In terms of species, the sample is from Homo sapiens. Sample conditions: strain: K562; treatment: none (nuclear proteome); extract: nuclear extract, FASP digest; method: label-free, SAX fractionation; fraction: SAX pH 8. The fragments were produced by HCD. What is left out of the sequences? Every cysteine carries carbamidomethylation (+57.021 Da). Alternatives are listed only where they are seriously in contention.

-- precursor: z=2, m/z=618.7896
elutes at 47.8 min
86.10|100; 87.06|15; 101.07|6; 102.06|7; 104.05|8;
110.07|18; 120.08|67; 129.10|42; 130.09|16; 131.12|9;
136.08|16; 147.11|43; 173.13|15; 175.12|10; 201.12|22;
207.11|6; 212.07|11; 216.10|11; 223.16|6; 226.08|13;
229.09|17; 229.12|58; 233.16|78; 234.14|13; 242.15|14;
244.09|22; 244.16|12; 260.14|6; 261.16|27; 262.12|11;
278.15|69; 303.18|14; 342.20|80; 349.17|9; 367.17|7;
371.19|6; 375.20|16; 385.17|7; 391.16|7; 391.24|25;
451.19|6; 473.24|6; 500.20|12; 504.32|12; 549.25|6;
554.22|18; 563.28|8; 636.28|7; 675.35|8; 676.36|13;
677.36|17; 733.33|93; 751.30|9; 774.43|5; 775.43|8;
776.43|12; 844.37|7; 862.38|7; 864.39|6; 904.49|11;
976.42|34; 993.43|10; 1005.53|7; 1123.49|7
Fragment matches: 147.11 (y1 +K); 234.14 (y2 +S); 349.17 (y3 +D); 549.25 (y5 +AE); 636.28 (y6 +S); 733.33 (y7 +P); 367.17 (y7 2+); 862.38 (y8 +E); 976.42 (y9 +N); 1123.49 (y10 +F); 261.16 (b2 +LF); 375.20 (b3 +N); 129.10 (y1-H2O); 130.09 (y1-NH3); 844.37 (y8-H2O); 233.16 (a2); 216.10 (internal NE-CO); 226.08 (internal NE-H2O); 244.09 (internal NE); 262.12 (internal FN); 385.17 (internal EPSA); 391.16 (internal FNE); 500.20 (internal PSAED); 86.10 (L/I immonium); 87.06 (N immonium); 102.06 (E immonium); 120.08 (F immonium)
Top hit: LFNEPSAEDSK (prob. 99%)
PTMs: none
Theoretical neutral mass: 1235.5670 Da
Explained intensity: 54%
Bond coverage: 9 of 10
From protein: Exosome complex component 10 (EXOSC10, Q01780)
Protein positions: 660-670
Taxon: Homo sapiens
Observed mass: 1235.565 Da
Residues whose order the peaks leave open: A7-E8